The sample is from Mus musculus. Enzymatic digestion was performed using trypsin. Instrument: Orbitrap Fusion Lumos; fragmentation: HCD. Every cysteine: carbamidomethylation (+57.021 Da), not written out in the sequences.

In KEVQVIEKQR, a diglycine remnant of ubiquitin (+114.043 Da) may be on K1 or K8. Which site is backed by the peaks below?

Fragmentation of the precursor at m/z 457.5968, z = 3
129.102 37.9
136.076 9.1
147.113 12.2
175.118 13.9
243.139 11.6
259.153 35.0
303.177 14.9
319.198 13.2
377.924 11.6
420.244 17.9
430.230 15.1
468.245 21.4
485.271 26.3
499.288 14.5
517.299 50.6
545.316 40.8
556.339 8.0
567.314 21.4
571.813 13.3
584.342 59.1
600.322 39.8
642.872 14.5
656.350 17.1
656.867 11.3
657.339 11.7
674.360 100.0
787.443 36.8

The site that agrees with y3+ at 545.316, b5+ at 584.342 and y4+ at 674.360 is K8 and not K1. With the modification at K8, the peptide reads KEVQVIEK[GG]QR.

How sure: firm
Assigned peaks: 674.360 y4+, 584.342 b5+, 545.316 y3+, 787.443 y5+, 485.271 b4+, 468.245 b4-NH3+, 567.314 b5-NH3+, 656.350 y4-H2O+, 303.177 y2+, 175.118 y1+, 657.339 y4-NH3+, 243.139 b4++